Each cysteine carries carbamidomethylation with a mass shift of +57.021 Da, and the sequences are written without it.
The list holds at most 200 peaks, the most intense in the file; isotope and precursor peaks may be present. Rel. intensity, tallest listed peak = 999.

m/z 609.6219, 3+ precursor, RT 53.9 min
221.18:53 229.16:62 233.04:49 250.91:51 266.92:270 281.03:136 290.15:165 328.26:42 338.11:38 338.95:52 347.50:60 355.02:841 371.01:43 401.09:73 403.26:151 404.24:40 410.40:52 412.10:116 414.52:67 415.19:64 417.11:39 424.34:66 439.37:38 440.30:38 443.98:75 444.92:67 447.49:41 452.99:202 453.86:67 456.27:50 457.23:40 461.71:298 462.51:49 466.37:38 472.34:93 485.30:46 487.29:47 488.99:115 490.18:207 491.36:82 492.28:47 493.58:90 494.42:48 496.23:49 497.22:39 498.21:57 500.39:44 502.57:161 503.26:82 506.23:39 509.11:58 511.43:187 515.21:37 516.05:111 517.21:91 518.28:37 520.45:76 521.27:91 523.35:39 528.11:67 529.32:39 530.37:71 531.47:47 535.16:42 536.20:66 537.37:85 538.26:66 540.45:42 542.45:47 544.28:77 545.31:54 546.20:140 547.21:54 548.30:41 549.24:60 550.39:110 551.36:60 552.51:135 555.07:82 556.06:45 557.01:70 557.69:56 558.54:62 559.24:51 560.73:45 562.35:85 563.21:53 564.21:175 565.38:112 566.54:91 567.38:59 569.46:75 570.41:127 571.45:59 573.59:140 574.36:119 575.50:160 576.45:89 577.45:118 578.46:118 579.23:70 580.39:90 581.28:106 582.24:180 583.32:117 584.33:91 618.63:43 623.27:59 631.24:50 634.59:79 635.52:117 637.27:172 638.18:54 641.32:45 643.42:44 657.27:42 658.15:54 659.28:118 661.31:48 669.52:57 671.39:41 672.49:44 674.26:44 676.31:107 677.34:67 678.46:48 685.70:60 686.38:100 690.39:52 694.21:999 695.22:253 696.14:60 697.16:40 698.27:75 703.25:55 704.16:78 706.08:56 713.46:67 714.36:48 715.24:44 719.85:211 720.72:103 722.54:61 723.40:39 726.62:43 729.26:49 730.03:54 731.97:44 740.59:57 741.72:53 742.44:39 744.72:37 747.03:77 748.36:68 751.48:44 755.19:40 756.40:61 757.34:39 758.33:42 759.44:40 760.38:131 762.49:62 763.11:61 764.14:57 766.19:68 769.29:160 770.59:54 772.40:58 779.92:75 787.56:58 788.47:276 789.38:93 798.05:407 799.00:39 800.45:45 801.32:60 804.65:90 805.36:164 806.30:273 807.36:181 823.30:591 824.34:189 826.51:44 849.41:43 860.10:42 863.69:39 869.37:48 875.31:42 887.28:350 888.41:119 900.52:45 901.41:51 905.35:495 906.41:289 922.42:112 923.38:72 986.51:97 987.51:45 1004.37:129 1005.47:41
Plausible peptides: {"TMTTELEVVEGM[Oxidation]SIDR": "near certain, 99%"}
Mods: oxidation on M12; Molecular formula: C74H127N19O30S2; Share of listed intensity explained: 31%; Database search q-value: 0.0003; Measured neutral mass: 1825.844 Da; Order not shown by the fragments: T1-M2, T3-E5, L6-E7, D15-R16
Matched peaks:
  233.04 b2
  290.15 y2
  403.26 y3
  404.24 y3 isotope
  461.71 y8^2+
  490.18 y4
  491.36 y4 isotope
  511.43 y9^2+
  546.20 b5-H2O
  547.21 b5-H2O isotope
  564.21 b5
  637.27 y5
  638.18 y5 isotope
  659.28 b6-H2O
  694.21 y6
  695.22 y6 isotope
  769.29 b14^2+
  798.05 y14^2+
  806.30 b7
  807.36 b7 isotope
  823.30 y7
  824.34 y7 isotope
  905.35 b8
  906.41 b8 isotope
  922.42 y8
  923.38 y8 isotope
  1004.37 b9 or y9-NH3

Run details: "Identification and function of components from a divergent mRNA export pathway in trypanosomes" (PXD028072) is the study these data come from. In terms of species, the sample is from Trypanosoma cruzi Dm28c. Sample details: strain: Dm28c; treatment: pull-down bait TcSub2. Digest: trypsin. Spectra were acquired on LTQ Orbitrap XL ETD. Expect fragment mass errors of up to 0.5 m/z.